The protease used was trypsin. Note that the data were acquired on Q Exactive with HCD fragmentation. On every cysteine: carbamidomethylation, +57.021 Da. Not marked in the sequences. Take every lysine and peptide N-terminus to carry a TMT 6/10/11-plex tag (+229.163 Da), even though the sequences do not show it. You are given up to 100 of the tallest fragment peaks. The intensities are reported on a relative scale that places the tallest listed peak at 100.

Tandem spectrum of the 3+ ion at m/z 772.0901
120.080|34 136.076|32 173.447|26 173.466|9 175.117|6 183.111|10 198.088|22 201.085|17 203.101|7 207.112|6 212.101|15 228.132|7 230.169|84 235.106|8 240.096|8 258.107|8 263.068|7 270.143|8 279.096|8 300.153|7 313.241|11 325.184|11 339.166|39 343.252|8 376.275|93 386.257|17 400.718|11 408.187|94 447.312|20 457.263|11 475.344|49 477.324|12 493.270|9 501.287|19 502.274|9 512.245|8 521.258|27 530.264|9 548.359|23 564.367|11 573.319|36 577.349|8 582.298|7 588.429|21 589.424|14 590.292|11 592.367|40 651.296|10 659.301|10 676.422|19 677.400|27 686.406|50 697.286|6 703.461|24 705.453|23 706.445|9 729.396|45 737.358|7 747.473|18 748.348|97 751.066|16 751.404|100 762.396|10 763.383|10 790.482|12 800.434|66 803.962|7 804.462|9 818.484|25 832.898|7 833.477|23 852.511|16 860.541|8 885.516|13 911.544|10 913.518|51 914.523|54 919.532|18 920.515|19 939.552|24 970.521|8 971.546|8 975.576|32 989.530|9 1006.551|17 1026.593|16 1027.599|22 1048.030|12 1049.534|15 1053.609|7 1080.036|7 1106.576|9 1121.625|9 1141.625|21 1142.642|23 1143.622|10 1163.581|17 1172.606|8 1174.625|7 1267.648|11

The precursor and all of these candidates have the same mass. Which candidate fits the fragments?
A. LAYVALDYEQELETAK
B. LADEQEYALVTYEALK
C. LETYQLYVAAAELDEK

A, that is, LAYVALDYEQELETAK. Count of matched b and y ions: 12 for A, 3 for B and 2 for C.

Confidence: 99%
Annotated peaks: immonium Y (136.08), intact tag (230.17), b1 (343.25), y1 (376.28), y2 (447.31), y3 (548.36), b3 (577.35), b4 (676.42), y4 (677.40), b5 (747.47), y5 (790.48), b6 (860.54), y6 (919.53), b7 (975.58)